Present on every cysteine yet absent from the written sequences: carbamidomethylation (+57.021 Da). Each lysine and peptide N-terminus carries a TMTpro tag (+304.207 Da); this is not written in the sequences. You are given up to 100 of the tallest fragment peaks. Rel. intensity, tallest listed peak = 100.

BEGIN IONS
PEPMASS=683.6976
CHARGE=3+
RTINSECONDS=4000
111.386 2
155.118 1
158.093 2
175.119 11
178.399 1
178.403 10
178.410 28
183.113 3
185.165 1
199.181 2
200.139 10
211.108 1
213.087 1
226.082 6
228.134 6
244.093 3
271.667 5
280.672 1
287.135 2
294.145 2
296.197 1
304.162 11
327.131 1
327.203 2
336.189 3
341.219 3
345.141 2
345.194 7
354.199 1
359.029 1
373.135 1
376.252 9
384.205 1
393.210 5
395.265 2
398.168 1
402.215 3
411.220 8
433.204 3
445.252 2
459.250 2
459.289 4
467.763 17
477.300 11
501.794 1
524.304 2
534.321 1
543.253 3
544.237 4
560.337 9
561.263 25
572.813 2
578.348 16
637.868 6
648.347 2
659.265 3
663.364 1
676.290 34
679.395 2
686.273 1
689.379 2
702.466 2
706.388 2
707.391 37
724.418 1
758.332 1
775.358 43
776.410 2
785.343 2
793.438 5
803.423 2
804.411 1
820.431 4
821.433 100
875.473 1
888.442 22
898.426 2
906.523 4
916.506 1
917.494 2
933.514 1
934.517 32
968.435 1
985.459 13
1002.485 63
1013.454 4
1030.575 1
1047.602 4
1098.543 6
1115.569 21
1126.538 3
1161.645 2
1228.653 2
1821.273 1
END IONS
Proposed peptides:
- ATTENLLNLVDQEER | secure, 99%
Modifications: only the fixed ones
Precursor mass error: -0.0 ppm
Explained intensity: 78%
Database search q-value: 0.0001
Source protein: TGF-beta-activated kinase 1 and MAP3K7-binding protein 3 (TAB3, Q8N5C8)
Taxon: Homo sapiens
Observed mass: 2048.071 Da
Order taken from the database: none
Matched peaks: 175.119 [y1] | 304.162 [y2] | 433.204 [y3] | 561.263 [y4] | 676.290 [y5] | 775.358 [y6] | 888.442 [y7] | 1002.485 [y8] | 1115.569 [y9] | 1228.653 [y10] | 376.252 [b1] | 477.300 [b2] | 578.348 [b3] | 707.391 [b4] | 821.433 [b5] | 934.517 [b6] | 1047.602 [b7] | 1161.645 [b8] | 158.093 [y1-NH3] | 287.135 [y2-NH3] | 543.253 [y4-H2O] | 544.237 [y4-NH3] | 659.265 [y5-NH3] | 758.332 [y6-NH3] | 985.459 [y8-NH3] | 1098.543 [y9-NH3] | 459.289 [b2-H2O] | 560.337 [b3-H2O] | 689.379 [b4-H2O] | 803.423 [b5-H2O] | 804.411 [b5-NH3] | 916.506 [b6-H2O] | 917.494 [b6-NH3] | 1030.575 [b7-NH3] | 679.395 [a4] | 793.438 [a5] | 906.523 [a6] | 200.139 [int(NL-CO)] | 226.082 [int(EN-H2O)] | 228.134 [int(NL)] | 244.093 [int(EN)] | 327.131 [int(TEN-H2O)] | 327.203 [int(NLV)] | 341.219 [int(NLL)] | 345.141 [int(TEN)] | 373.135 [int(DQE)]

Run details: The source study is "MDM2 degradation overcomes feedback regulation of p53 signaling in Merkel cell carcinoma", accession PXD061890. The sample was taken from Homo sapiens. Proteolysis: trypsin. Note that the data were acquired on Orbitrap Fusion Lumos with HCD fragmentation.